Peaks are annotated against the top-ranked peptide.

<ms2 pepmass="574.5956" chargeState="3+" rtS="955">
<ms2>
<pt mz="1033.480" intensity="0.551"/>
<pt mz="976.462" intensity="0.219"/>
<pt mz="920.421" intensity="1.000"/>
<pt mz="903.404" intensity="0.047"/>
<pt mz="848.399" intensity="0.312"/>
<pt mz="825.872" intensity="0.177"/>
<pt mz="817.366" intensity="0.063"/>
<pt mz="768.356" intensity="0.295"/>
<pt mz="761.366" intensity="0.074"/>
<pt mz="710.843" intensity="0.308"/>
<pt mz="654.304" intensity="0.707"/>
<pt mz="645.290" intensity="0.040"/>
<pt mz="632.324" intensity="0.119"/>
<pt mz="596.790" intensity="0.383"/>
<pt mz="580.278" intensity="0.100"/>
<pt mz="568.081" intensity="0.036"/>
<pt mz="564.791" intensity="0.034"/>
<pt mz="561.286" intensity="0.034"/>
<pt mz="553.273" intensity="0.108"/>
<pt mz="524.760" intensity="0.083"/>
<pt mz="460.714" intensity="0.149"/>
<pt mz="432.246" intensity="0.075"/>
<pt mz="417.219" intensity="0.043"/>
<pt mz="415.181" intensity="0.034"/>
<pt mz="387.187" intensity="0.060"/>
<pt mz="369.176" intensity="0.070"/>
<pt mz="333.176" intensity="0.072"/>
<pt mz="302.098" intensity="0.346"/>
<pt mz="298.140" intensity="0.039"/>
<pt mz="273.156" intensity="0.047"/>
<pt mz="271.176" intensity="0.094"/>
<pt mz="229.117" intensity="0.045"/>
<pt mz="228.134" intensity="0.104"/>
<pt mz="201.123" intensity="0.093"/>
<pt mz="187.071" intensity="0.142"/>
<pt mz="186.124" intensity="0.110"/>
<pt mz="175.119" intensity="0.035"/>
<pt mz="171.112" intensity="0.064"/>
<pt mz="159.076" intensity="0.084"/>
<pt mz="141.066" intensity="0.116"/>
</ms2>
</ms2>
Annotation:
175.119: y1
417.219: y3
580.278: y4
920.421: y7
460.714: y7++
524.760: y8++
553.273: y9++
596.790: y10++
654.304: y11++
710.843: y12++
768.356: y13++
825.872: y14++
187.071: b2
302.098: b3
415.181: b4
645.290: y11-H2O++
159.076: a2
387.187: a4
186.124: int GK
201.123: int DL-CO
229.117: int DL
273.156: int SGK
Top hit: ADDLDSGKPNEYQNR (prob. 99%)
Modifications: none; Elemental formula: C70H108N22O29; Error: -0.2 ppm; Protein: CBF1-interacting co-repressor CIR N-terminal domain-containing protein (AN1_LOCUS10939, A0A654F1U4); Position in protein: 379-393; Species: Arabidopsis thaliana

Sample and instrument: Origin (species): Arabidopsis thaliana. Affinity purification coupled to mass spectrometry in Arabidopsis cell suspension cultures was used to define the composition of the outer kinetochore KMN complex in plants. DSN1, CSM1 (N- and C-terminal GSrhino fusions) and KNL1 (N-terminal fusion) served as baits, each purified in triplicate. Interactors were filtered against a large control AP-MS dataset of non-related baits. Conditions of this sample: material: cell suspension culture; extract: GSrhino affinity purification, on-bead digest. Proteins were proteolysed with trypsin. Which instrument? Q Exactive.